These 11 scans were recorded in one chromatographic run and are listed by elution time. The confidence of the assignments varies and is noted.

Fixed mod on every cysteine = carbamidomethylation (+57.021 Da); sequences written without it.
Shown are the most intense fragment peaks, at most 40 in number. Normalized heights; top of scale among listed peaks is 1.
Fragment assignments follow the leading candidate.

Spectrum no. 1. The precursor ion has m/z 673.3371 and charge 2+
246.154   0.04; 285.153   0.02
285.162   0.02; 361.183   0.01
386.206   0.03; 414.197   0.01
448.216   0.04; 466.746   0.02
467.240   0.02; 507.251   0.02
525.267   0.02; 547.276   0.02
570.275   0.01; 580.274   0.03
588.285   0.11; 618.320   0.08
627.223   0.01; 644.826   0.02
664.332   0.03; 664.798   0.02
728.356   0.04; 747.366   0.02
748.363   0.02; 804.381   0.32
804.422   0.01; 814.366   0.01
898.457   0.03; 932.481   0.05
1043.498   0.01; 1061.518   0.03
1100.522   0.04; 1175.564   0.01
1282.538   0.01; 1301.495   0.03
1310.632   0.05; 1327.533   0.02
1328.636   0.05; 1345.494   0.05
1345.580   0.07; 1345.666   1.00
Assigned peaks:
ion	m/z
y2+	246.154
y3+	361.183
y4+	448.216
y5+	547.276
y6+	618.320
y7+	747.366
y8+	804.381
y9+	932.481
y9++	466.746
y10+	1061.518
y11+	1175.564
y11++	588.285
y12++	644.826
b3+	285.153
b4+	414.197
b7+	728.356
b9+	898.457
b11+	1100.522
y10-H2O+	1043.498
b5-NH3+	525.267
precursor-H2O++	664.332
precursor+	1345.666
Suggested sequence: GLNEKGEAVSDAR - almost certain, 99%
Mass error: -2.8 ppm
Share of listed intensity explained: 81%
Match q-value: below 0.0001
Precursor neutral mass: 1344.660 Da

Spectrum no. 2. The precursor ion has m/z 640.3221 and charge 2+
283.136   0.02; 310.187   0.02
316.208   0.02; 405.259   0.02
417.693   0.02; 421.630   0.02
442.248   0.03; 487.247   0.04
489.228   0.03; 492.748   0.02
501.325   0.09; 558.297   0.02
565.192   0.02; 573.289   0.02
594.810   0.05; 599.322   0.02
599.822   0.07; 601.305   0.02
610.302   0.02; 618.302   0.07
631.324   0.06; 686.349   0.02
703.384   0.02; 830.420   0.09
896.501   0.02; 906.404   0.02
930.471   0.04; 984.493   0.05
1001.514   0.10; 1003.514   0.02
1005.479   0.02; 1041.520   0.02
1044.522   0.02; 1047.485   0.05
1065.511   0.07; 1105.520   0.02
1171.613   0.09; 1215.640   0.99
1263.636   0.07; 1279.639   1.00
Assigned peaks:
ion	m/z
y4+	501.325
y6+	703.384
y10+	1065.511
b11+	1105.520
y5-NH3+	599.322
y6-NH3+	686.349
y8-NH3+	830.420
y9-CH4SO+	930.471
y9-NH3++	489.228
y10-CH4SO+	1001.514
y10-H2O+	1047.485
precursor-H2O++	631.324
precursor+	1279.639
Suggested sequence: TIAM[Oxidation]GSSDGLRR - highly likely, 90%
Mass error: -4.2 ppm
Share of listed intensity explained: 47%
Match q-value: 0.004
Precursor neutral mass: 1278.630 Da

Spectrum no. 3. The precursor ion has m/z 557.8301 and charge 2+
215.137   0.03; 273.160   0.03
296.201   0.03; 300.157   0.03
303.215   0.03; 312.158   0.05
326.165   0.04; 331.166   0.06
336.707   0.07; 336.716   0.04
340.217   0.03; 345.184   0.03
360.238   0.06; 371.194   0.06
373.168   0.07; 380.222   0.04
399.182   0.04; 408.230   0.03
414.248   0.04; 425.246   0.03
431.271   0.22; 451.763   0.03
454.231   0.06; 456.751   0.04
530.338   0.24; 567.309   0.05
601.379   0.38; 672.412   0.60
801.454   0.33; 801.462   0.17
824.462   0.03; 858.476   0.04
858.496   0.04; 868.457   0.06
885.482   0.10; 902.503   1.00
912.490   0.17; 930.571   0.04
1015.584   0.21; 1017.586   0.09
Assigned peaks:
ion	m/z
y2+	303.215
y3+	360.238
y4+	431.271
y5+	530.338
y6+	601.379
y7+	672.412
y7++	336.707
y8+	801.454
y9+	902.503
y10+	1015.584
y4-NH3+	414.248
y9-NH3+	885.482
b6-H2O+	567.309
LT internal	215.137
EAAV internal	371.194
TEAA internal	373.168
Suggested sequence: VLTEAAVAGKR - almost certain, 99%
Mass error: -4.4 ppm
Share of listed intensity explained: 74%
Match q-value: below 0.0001
Precursor neutral mass: 1113.646 Da

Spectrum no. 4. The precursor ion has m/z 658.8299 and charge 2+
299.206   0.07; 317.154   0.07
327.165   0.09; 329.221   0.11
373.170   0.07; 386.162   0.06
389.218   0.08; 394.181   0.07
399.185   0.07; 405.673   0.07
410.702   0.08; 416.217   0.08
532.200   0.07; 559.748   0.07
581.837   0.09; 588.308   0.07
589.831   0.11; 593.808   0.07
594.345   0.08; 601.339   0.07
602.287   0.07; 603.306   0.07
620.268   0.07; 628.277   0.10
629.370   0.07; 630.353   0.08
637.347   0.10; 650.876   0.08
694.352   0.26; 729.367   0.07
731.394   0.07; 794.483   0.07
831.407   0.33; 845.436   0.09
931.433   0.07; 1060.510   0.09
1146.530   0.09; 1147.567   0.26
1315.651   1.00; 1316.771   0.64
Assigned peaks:
ion	m/z
y6+	694.352
y7+	831.407
y7++	416.217
b4+	373.170
Suggested sequence: AVSDIHFRESGV - highly likely, 90%
Mass error: -5.2 ppm
Share of listed intensity explained: 14%
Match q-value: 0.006
Precursor neutral mass: 1315.645 Da

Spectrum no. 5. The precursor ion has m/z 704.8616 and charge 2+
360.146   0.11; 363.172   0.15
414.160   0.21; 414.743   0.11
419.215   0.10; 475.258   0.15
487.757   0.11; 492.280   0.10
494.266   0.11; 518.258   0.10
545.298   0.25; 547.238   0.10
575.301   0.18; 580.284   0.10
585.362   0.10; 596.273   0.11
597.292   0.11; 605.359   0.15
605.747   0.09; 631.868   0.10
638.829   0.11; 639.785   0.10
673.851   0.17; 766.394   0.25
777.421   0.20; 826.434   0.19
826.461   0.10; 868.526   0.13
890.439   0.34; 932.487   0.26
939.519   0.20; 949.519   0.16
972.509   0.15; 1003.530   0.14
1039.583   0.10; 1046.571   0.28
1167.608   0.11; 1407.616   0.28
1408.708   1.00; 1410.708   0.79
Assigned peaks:
ion	m/z
y7+	777.421
y9+	949.519
y9++	475.258
y10+	1046.571
b3+	363.172
y9-NH3+	932.487
Suggested sequence: AQYPTAPGYATLR - highly likely, 90%
Mass error: -4.3 ppm
Share of listed intensity explained: 16%
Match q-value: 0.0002
Precursor neutral mass: 1407.709 Da

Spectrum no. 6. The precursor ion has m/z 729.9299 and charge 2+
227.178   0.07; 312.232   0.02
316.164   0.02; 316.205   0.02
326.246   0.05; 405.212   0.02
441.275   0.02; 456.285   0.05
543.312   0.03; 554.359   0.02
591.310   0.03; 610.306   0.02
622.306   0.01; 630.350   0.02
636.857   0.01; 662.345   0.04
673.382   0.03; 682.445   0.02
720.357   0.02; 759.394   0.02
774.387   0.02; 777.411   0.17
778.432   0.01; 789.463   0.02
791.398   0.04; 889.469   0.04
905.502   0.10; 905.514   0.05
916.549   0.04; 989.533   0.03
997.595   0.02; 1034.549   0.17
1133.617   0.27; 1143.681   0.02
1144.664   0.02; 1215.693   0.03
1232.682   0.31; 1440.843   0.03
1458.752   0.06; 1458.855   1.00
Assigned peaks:
ion	m/z
y5+	543.312
y6+	630.350
y7+	777.411
y8+	905.514
y9+	1034.549
y10+	1133.617
y11+	1232.682
y12++	673.382
b2+	227.178
b3+	326.246
b5+	554.359
b6+	682.445
b8+	916.549
b10+	1144.664
b11+	1215.693
y7-H2O+	759.394
b9-H2O+	997.595
precursor+	1458.855
EKF internal	405.212
Suggested sequence: LIVVEKFSVEAPK - almost certain, 99%
Mass error: -2.8 ppm
Share of listed intensity explained: 79%
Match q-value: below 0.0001
Precursor neutral mass: 1457.845 Da

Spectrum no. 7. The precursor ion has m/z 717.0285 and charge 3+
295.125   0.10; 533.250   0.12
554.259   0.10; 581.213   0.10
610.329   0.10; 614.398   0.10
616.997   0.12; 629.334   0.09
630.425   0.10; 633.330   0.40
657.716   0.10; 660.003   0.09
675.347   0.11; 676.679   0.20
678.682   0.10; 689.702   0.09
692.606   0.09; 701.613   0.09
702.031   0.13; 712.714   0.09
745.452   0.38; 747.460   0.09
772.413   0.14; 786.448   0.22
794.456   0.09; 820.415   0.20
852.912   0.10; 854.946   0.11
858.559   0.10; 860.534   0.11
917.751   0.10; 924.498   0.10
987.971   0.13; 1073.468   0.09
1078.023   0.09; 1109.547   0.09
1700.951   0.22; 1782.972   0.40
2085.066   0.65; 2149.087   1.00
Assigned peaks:
ion	m/z
y5+	630.425
y6+	745.452
y13++	786.448
y14+	1700.951
y15++	924.498
y17+++	678.682
b17++	987.971
b10-NH3++	581.213
Suggested sequence: DGEM[Oxidation]EESKQQLIDKLLTR - highly likely, 90%
Mass error: -4.5 ppm
Share of listed intensity explained: 20%
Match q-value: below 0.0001
Precursor neutral mass: 2148.064 Da

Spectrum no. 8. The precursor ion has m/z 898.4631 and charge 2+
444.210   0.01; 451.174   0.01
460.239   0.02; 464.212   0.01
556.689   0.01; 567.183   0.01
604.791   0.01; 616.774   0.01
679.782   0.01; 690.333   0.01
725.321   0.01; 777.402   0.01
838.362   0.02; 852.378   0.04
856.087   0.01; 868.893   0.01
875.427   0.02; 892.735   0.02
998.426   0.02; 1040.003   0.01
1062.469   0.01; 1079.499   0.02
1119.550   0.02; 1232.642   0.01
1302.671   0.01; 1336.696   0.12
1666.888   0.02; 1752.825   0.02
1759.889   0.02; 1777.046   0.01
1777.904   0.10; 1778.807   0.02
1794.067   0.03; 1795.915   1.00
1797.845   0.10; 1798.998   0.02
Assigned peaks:
ion	m/z
y11+	1336.696
y14+	1666.888
b4+	460.239
precursor+	1795.915
Suggested sequence: ETTKPSFQDVLEFVR - about even, 60%; something unlisted - about even, 40%
Precursor neutral mass: 1794.912 Da

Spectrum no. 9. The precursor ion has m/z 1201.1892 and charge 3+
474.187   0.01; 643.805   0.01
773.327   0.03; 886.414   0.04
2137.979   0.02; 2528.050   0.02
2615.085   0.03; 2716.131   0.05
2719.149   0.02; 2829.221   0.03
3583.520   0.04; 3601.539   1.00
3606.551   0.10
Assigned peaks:
ion	m/z
y11++	643.805
y18+	2137.979
y21+	2528.050
y22+	2615.085
y23+	2716.131
y24+	2829.221
b5+	474.187
b8+	773.327
b9+	886.414
precursor+	3601.539
Suggested sequence: TDADAADLITSDCDPYDSEFITGERTSEGFFR - about even, 60%; something unlisted - about even, 40%
Precursor neutral mass: 3600.546 Da

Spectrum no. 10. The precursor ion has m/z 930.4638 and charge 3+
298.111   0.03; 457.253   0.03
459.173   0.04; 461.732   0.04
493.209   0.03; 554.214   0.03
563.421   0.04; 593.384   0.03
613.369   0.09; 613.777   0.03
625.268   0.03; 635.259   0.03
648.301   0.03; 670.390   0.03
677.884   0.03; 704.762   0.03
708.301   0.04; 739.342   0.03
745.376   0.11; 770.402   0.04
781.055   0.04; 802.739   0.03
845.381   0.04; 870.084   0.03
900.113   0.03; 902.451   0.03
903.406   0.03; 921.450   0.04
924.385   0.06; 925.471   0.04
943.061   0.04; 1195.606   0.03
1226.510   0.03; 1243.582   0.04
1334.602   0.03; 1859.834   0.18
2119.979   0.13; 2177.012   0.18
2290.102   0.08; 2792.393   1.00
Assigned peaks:
ion	m/z
y19+	2119.979
y20+	2177.012
y21+	2290.102
b5+	613.369
b6+	670.390
Suggested sequence: [Gln->pyro-Glu]-QFKLLGPDVGFDSINDRPMAEELSK - about even, 60%; something unlisted - about even, 40%
Precursor neutral mass: 2788.370 Da

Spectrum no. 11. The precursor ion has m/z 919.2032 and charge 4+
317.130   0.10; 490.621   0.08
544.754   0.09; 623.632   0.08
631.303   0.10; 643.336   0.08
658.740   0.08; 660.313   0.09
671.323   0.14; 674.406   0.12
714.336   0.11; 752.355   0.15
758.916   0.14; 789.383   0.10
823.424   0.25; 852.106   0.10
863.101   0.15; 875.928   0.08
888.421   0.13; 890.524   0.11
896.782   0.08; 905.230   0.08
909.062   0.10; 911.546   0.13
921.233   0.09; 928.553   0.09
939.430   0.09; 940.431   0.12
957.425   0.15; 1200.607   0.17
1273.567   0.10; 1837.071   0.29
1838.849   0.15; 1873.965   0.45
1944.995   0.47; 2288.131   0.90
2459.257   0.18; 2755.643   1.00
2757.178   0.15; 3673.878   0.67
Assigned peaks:
ion	m/z
y6+	674.406
y15++	758.916
y16++	823.424
y18+	1873.965
y19+	1944.995
y22+	2288.131
b3+	317.130
b6+	660.313
b8+	888.421
b12+	1273.567
Suggested sequence: GVCTLEDLAEQGIDDLADIEGLTDEKAGALIMAAR - highly likely, 90%
Mass error: -0.7 ppm
Share of listed intensity explained: 36%
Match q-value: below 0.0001
Precursor neutral mass: 3672.784 Da

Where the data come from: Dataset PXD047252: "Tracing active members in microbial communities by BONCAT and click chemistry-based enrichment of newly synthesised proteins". Species in the dataset: Saccharomyces cerevisiae and Escherichia coli str. K-12 substr. W3110. Sample conditions: extract: newly synthesised protein eluate (amino acid-blocked streptavidin beads). Digested with trypsin. The instrument in this experiment was Bruker Daltonics timsTOF series.